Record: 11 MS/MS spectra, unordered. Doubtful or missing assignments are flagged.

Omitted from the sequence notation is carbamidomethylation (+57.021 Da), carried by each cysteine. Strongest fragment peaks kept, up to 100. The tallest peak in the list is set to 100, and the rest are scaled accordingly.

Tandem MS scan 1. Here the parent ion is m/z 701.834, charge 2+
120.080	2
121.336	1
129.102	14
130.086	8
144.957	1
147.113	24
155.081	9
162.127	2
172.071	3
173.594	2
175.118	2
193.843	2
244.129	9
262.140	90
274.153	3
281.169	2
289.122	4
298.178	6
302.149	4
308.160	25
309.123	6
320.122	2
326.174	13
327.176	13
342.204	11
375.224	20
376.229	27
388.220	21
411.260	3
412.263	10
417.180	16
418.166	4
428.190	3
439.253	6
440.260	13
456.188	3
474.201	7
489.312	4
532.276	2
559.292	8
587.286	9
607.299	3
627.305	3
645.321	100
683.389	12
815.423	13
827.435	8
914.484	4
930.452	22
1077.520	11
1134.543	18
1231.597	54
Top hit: GNPGFDGIP[Oxidation]GSP[Oxidation]GAK (moderate)
Labelled peaks:
y1	147.113
y4	388.220
y6	532.276
y7	645.321
y9	815.423
y10	930.452
y11	1077.520
y12	1134.543
y13	1231.597
b2	172.071
y1-18	129.102
y1-17	130.086
y7-18	627.305
y13-18^2	607.299
b4-17	309.123
b5-17	456.188
int PG	155.081
int PGF	302.149
int GFD	320.122
int PGFD	417.180
int PGFDG	474.201
int PGFDGI	587.286
immonium F	120.080

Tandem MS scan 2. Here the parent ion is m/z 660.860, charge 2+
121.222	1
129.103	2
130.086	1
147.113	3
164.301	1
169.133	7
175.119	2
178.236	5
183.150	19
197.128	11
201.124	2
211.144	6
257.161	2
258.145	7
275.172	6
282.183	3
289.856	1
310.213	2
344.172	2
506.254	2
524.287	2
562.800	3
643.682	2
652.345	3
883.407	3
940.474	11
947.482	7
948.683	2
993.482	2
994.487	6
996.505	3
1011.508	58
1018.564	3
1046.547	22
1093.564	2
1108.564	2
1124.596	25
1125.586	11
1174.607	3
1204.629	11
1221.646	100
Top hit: VPIASNTIVEQK with a sodium ion in place of a proton (+21.982 Da) (unlocalised) (strong)
From protein: Large ribosomal subunit protein uL30 (LOC113494180, A0A7E5VIM2)
Labelled peaks:
y1	147.113
y2	275.172
y8	940.474
y9	1011.508
y9^2	506.254
y10	1124.596
y10^2	562.800
y11	1221.646
b2	197.128
b3	310.213
b10	1046.547
b11	1174.607
y1-18	129.103
y1-17	130.086
y2-18	257.161
y2-17	258.145
y9-17	994.487
y11-17	1204.629
a2	169.133
parent-17^2	652.345
int PI-28	183.150
int PI	211.144
int PIA	282.183

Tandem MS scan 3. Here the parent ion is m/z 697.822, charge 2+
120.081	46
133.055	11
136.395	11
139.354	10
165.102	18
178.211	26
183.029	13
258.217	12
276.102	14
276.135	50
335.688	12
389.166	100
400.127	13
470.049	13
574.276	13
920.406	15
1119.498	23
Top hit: FQAQM[Oxidation]QAGKPN[Deamidated]AS (moderate)
Labelled peaks:
y4	389.166
y6	574.276
y9	920.406
y11	1119.498
b2	276.135
immonium F	120.081

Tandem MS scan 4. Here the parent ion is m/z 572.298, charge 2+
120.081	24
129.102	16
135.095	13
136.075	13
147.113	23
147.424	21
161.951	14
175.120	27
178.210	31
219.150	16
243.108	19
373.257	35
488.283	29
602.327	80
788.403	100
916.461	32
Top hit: LNQWNN[Deamidated]VVR (very strong)
Modified residues: deamidation on N6; Share of listed intensity explained: 65%; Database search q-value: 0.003
Labelled peaks:
y1	175.120
y3	373.257
y4	488.283
y5	602.327
y6	788.403
y7	916.461
int NQ	243.108

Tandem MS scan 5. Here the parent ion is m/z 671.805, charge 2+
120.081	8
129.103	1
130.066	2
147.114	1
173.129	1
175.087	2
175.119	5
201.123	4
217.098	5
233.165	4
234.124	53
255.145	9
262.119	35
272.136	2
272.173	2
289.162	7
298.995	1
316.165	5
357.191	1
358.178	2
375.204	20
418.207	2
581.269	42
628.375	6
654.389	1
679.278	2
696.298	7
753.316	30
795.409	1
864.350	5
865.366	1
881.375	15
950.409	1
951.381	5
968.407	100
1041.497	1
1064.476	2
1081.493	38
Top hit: NFISQGN[Deamidated]YENR (very strong)
Modified residues: deamidation on N7; Share of listed intensity explained: 89%; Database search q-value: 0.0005
Labelled peaks:
y1	175.119
y2	289.162
y3	418.207
y4	581.269
y5	696.298
y6	753.316
y7	881.375
y8	968.407
y9	1081.493
b2	262.119
b3	375.204
y2-17	272.136
y7-17	864.350
y8-17	951.381
y9-17	1064.476
b3-18	357.191
b3-17	358.178
a2	234.124
int IS-28	173.129
int IS	201.123
immonium F	120.081

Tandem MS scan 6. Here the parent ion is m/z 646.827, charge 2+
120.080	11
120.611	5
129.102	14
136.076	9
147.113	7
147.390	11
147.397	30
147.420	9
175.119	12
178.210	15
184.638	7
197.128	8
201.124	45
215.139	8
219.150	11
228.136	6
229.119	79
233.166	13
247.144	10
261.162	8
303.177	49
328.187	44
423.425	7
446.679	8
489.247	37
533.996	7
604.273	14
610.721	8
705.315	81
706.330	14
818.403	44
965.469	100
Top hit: DLVFITN[Deamidated]ADQR (very strong)
Modified residues: deamidation on N7; Share of listed intensity explained: 78%; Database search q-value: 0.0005
Labelled peaks:
y1	175.119
y2	303.177
y4	489.247
y5	604.273
y6	705.315
y7	818.403
y8	965.469
b2	229.119
b3	328.187
a2	201.124
int IT-18	197.128
int IT	215.139
int VF-28	219.150
int FI-28	233.166
int VF	247.144
int FI	261.162
immonium F	120.080

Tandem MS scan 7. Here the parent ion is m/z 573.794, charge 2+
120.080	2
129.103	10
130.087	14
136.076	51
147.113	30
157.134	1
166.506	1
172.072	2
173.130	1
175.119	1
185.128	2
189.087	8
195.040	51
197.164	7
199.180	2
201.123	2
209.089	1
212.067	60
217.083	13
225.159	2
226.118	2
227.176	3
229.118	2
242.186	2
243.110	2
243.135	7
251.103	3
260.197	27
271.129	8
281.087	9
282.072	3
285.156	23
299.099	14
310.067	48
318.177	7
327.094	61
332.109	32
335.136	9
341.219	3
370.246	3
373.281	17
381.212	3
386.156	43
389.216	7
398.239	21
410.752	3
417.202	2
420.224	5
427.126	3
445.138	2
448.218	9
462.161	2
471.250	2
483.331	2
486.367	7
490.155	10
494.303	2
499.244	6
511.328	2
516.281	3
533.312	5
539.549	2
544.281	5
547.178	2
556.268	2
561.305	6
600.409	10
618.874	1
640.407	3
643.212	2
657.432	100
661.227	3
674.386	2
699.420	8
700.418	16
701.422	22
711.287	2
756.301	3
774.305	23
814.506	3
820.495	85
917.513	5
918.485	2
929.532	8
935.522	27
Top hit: N[Ammonia-loss]NDYGNLLIK (very weak) / NN[Ammonia-loss]DYGNLLIK (very weak)
Labelled peaks (best match):
y1	147.113
y2	260.197
y3	373.281
y4	486.367
y5	600.409
y6	657.432
y7	820.495
y7^2	410.752
y8	935.522
b2	212.067
b3	327.094
b4	490.155
b5	547.178
b6	661.227
b7	774.305
y1-18	129.103
y1-17	130.087
y2-18	242.186
y6-17	640.407
y8-18	917.513
y8-17	918.485
y9-18^2	516.281
b2-17	195.040
b3-17	310.067
b6-18	643.212
b7-18	756.301
a3	299.099
a4	462.161
int GN	172.072
int LL-28	199.180
int LL	227.176
int GNL	285.156
int YGN	335.136
int NLL	341.219
int GNLL	398.239
int YGNL	448.218
immonium Y	136.076

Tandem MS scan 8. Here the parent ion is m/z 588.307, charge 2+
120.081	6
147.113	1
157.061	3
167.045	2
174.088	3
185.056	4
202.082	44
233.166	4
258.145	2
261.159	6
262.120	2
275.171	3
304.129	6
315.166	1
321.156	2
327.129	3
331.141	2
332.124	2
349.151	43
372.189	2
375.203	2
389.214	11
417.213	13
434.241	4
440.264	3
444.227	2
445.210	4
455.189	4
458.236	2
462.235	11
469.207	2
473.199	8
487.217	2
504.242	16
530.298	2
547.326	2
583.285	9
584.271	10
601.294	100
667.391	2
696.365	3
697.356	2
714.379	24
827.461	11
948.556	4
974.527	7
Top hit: SNFLLPN[Deamidated]NQK (very strong)
Modified residues: deamidation on N7; Share of listed intensity explained: 84%; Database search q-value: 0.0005; From protein: Dipeptidyl peptidase 3 (LOC113495042, A0A7E5VMK3)
Labelled peaks:
y1	147.113
y2	275.171
y3	389.214
y4	504.242
y5	601.294
y6	714.379
y7	827.461
y8	974.527
b2	202.082
b3	349.151
b4	462.235
y2-17	258.145
y3-17	372.189
y4-17	487.217
y5-17	584.271
y6-17	697.356
b2-17	185.056
b3-18	331.141
b3-17	332.124
b4-18	444.227
b4-17	445.210
a2	174.088
a3	321.156
a4	434.241
int FL-28	233.166
int FL	261.159
int NF	262.120
int PN[Deamidated]N	327.129
int NFL	375.203
int PN[Deamidated]NQ	455.189
immonium F	120.081

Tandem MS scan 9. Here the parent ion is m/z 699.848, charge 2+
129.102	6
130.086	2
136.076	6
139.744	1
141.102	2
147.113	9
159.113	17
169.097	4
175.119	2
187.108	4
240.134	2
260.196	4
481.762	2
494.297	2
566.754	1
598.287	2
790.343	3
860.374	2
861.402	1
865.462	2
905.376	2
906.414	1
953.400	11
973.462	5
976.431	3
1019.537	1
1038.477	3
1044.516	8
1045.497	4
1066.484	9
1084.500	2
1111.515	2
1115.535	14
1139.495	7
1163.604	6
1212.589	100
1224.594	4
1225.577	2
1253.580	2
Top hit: SVPAAINDDAYLK, carrying a sodium ion in place of a proton (+21.982 Da) at an undetermined site (strong)
From protein: Malate dehydrogenase (LOC113497832, A0A7E5VZ65)
Labelled peaks:
y1	147.113
y2	260.196
y4	494.297
y7	860.374
y8	973.462
y10	1115.535
y11	1212.589
b2	187.108
b10	976.431
b11	1139.495
y1-18	129.102
y1-17	130.086
y11-17^2	598.287
b2-18	169.097
a2	159.113
int PAA	240.134
immonium Y	136.076

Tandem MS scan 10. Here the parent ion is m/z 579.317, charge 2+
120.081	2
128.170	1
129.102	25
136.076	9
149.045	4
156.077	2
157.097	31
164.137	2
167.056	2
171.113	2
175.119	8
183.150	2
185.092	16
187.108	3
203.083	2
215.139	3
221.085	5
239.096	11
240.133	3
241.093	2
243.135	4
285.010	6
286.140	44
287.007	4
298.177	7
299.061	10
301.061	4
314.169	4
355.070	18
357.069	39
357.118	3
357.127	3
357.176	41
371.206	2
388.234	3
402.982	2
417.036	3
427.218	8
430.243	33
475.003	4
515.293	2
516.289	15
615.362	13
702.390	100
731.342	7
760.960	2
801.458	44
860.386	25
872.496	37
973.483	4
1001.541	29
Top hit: [Carbamyl]-IEAVSVQNVR (strong)
Modified residues: carbamylation on the N-terminus; Share of listed intensity explained: 60%; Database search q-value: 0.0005; From protein: Mitochondrial-processing peptidase subunit beta (LOC113496365, A0A7E5VSV6)
Labelled peaks:
y1	175.119
y3	388.234
y4	516.289
y5	615.362
y6	702.390
y7	801.458
y8	872.496
y9	1001.541
b1	157.097
b2	286.140
b3	357.176
y3-17	371.206
a1	129.102
int AV	171.113
int VS	187.108

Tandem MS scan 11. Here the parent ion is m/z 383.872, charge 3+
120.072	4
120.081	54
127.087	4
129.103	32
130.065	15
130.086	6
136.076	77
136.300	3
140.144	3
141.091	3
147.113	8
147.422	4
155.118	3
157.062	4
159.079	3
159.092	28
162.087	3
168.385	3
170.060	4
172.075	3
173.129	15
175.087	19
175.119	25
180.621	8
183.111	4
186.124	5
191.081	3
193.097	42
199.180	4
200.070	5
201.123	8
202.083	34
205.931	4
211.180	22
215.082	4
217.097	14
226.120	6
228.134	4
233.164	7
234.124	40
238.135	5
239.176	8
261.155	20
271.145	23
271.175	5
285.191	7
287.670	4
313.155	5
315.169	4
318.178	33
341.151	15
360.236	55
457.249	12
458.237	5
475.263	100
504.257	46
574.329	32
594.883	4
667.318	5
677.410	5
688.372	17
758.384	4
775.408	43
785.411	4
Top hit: NFLSNVN[Deamidated]GKR (very strong)
Modified residues: deamidation on N7; Share of listed intensity explained: 41%; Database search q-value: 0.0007; From protein: DNA-directed RNA polymerase I subunit RPA49-like (LOC113491633, A0A7E5V891)
Labelled peaks:
y1	175.119
y3	360.236
y3^2	180.621
y4	475.263
y4^2	238.135
y5	574.329
y5^2	287.670
y6	688.372
y7	775.408
y4-18	457.249
y4-17	458.237
y7-17	758.384
a2	234.124
int LSN	315.169
immonium F	120.081

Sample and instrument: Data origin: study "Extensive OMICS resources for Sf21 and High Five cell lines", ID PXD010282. The study covers Spodoptera frugiperda and Trichoplusia ni. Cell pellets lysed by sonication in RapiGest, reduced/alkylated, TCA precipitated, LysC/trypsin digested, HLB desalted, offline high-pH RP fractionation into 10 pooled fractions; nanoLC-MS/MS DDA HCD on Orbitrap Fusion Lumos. The proteins were cleaved with trypsin. The peak lists were processed by MaxQuant, which moves fragments of known charge to their 1+ m/z.